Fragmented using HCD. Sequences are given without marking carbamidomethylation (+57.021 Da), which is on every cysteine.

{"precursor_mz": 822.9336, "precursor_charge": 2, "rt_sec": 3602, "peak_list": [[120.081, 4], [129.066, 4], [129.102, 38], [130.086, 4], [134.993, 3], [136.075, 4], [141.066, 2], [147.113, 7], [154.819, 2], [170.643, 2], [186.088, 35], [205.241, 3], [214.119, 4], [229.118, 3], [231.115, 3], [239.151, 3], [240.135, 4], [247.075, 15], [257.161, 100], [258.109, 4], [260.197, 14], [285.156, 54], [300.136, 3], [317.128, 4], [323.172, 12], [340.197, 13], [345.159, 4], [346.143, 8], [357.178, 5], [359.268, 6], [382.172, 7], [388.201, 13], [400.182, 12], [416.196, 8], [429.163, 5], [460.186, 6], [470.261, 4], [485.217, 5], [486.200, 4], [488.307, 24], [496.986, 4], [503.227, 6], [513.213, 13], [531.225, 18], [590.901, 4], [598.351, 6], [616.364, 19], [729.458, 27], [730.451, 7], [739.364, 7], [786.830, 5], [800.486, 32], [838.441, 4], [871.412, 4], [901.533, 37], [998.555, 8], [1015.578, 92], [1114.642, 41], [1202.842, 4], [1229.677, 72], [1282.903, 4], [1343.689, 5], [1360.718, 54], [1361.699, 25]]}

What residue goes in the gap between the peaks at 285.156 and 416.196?
Measured gap 131.040 versus residue mass 131.040: a match to methionine (M).

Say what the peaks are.
147.113,y1
260.197,y2
359.268,y3
488.307,y4
616.364,y5
729.458,y6
800.486,y7
901.533,y8
1015.578,y9
1114.642,y10
1229.677,y11
1360.718,y12
129.066,b2
186.088,b3
285.156,b4
416.196,b5
531.225,b6
129.102,y1-H2O
130.086,y1-NH3
598.351,y5-H2O
998.555,y9-NH3
1343.689,y12-NH3
513.213,b6-H2O
257.161,a4
388.201,a5
503.227,a6
214.119,VN internal
229.118,EV internal
231.115,VM internal
247.075,MD internal
258.109,QE internal
345.159,GGVM internal
346.143,VMD internal
357.178,QEV internal
460.186,MDVN internal
470.261,LQEV internal

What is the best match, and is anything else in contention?
AGGVMDVNTALQEVLK - 0.99

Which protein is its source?
Small ribosomal subunit protein eS12 (RPS12, P25398), residues 8 to 23.

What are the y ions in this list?
y1, y2, y3, y4, y5, y6, y7, y8, y9, y10, y11 and y12.